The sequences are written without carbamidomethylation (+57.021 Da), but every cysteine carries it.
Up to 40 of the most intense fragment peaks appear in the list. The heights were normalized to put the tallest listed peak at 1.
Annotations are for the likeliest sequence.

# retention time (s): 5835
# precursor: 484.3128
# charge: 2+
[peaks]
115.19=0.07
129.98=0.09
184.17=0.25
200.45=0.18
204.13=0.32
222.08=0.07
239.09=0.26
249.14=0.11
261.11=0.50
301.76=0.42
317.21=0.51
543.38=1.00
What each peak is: y2 at 204.13; y3 at 317.21; y5 at 543.38
Candidate: [-17.0265]-QLTVLLLGK (probable, 90%)
Modified residues: cyclisation to pyroglutamate on the N-terminus; Formula: C46H82N10O12; Error: -0.3 ppm; Bonds covered: 3 of 8

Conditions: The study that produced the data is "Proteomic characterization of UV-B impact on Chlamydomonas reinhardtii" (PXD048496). Sampled organism(s): Chlamydomonas reinhardtii. Recorded for this sample: material: cells, membrane-enriched pellet; treatment: UV-B; time: 16 h; medium: High Salt Medium. Digested with trypsin. The peptides were measured on Q Exactive HF.